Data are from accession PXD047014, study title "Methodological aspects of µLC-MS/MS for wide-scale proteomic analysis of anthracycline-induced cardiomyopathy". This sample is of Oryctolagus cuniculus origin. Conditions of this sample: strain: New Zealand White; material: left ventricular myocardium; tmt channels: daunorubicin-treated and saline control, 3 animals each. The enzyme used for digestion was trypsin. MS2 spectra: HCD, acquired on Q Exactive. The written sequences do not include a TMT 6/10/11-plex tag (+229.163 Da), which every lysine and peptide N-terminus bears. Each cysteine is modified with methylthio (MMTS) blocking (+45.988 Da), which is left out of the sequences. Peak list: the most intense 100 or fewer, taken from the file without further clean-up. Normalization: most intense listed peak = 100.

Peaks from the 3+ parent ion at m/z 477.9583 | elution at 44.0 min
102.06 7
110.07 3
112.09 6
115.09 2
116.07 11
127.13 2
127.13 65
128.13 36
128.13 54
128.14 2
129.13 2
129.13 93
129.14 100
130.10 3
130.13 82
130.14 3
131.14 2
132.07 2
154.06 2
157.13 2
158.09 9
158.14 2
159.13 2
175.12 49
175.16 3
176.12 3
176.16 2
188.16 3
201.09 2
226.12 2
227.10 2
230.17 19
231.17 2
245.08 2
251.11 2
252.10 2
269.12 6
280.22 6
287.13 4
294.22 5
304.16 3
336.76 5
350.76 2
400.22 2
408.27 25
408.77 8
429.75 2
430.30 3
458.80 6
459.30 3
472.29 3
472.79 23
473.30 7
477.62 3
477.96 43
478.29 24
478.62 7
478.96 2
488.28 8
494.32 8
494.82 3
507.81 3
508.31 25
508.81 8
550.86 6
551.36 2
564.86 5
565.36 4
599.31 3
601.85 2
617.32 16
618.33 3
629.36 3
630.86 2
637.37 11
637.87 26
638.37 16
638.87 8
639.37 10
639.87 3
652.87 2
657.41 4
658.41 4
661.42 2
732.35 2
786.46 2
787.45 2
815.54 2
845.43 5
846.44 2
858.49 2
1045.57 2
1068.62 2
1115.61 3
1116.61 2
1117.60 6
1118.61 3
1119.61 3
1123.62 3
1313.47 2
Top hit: KLDEALER
P(correct): 99%
Modifications: only the fixed ones; Theoretical neutral mass: 1430.8499 Da; Explained intensity: 77%; Bonds covered: 7 of 7; Species: Oryctolagus cuniculus; Measured neutral mass: 1430.853 Da; Residues the ladder does not order: none
Peaks accounted for:
ion	m/z
tag reporter	129.14
tag reporter	129.13
tag reporter	130.13
tag reporter	127.13
tag reporter	128.13
y1	175.12
parent(3+)	477.96
tag reporter	128.13
b5(2+)	508.31
b3(2+)	408.27
parent(3+) iso1	478.29
b4(2+)	472.79
intact tag	230.17
y5	617.32
y1-NH3	158.09
y4	488.28
b5(2+) iso1	508.81
b3(2+) iso1	408.77
b4(2+) iso1	473.30
parent(3+) iso2	478.62
imm E	102.06
imm R-NH3	112.09
b6(2+)	564.86
b1(2+)	294.22
y7	845.43
b6(2+) iso1	565.36
y2-NH3	287.13
tag reporter	130.14
y1 iso1	176.12
y5 iso1	618.33
y2	304.16
y5-H2O	599.31
y6	732.35
tag reporter	131.14
internal DE	245.08
y7 iso1	846.44
tag reporter	127.13
y3-NH3	400.22
parent(3+) iso3	478.96
tag reporter	129.13
b3	815.54
b2(2+)	350.76
internal EA	201.09
intact tag iso1	231.17
tag reporter	128.14